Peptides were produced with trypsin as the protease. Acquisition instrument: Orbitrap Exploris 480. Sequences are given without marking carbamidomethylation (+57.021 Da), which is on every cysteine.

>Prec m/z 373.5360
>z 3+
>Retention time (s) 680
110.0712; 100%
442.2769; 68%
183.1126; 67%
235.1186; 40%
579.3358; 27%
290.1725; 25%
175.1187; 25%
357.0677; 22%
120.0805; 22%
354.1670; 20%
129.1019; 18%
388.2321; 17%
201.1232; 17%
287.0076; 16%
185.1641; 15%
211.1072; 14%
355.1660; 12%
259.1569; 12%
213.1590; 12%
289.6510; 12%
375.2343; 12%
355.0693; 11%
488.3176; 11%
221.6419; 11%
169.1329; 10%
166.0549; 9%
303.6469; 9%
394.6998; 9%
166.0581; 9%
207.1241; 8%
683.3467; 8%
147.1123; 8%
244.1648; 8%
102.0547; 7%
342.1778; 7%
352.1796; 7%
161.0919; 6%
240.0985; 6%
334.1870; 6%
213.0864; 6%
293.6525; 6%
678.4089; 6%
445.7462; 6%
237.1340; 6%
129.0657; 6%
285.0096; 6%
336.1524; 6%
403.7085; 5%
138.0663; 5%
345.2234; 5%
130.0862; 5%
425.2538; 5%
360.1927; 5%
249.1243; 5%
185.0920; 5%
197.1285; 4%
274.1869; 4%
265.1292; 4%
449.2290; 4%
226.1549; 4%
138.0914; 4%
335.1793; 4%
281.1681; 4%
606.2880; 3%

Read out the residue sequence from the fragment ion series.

A neutral mass of 1117.586 Da follows from the precursor at m/z 373.5360 with charge 3+.

The y ions, taken from the C-terminus, build up from water plus a proton (19.018):
y1 175.1187: +156.1009 = R
y2 274.1869: +99.0682 = V
y3 345.2234: +71.0365 = A
y4 442.2769: +97.0535 = P
y5 579.3358: +137.0589 = H
y6 678.4089: +99.0731 = V
From the last y ion to the whole peptide (MH+): 440.18 = unidentified residues

Partial sequence: [gap 440.18]VHPAVR.

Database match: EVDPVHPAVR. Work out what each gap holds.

The gap of 440.18 is EVDP, calculated 440.191.
The peptide's calculated mass is 1117.588 Da.

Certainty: almost certain
Identified fragments: 110.0712 [imm. H], 442.2769 [y4], 579.3358 [y5], 290.1725 [y5^2], 175.1187 [y1], 388.2321 [y7^2], 201.1232 [a2], 211.1072 [b2-H2O], 259.1569 [y7^3], 221.6419 [y4^2], 102.0547 [a1], 334.1870 [internal PVH], 678.4089 [y6], 445.7462 [y8^2], 345.2234 [y3], 425.2538 [y4-NH3], 274.1869 [y2]